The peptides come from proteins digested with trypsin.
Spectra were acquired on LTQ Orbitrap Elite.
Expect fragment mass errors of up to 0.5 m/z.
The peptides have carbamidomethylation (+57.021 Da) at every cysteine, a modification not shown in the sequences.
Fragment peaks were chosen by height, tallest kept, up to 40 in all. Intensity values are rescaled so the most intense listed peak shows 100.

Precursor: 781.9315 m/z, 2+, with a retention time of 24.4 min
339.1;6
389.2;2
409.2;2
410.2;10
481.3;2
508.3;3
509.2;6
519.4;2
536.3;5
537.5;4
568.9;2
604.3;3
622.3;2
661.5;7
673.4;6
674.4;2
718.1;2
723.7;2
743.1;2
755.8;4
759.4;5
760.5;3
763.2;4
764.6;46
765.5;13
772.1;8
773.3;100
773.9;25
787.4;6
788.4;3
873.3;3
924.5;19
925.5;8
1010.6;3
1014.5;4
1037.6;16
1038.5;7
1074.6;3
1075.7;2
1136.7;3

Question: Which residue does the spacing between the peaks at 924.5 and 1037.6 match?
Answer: Gap of 113.1 observed, consistent with residue mass 113.1 for leucine or isoleucine (L/I).

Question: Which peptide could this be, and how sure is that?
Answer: QLNAVLHNHFTLR
Probability correct: 99%

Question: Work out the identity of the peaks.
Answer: 339.1 -> b3-NH3 | 389.2 -> y3 | 409.2 -> b4-H2O | 410.2 -> b4-NH3 | 508.3 -> b5-H2O | 509.2 -> b5-NH3 | 536.3 -> y4 | 568.9 -> y9^2 | 604.3 -> y10^2 | 622.3 -> b6-NH3 | 661.5 -> y11^2 | 673.4 -> y5 | 674.4 -> y5+i | 759.4 -> b7-NH3 | 760.5 -> b7-NH3+i | 773.3 -> parent-H2O^2 | 787.4 -> y6 | 788.4 -> y6+i | 924.5 -> y7 | 925.5 -> y7+i | 1010.6 -> b9-NH3 | 1037.6 -> y8 | 1038.5 -> y8+i | 1136.7 -> y9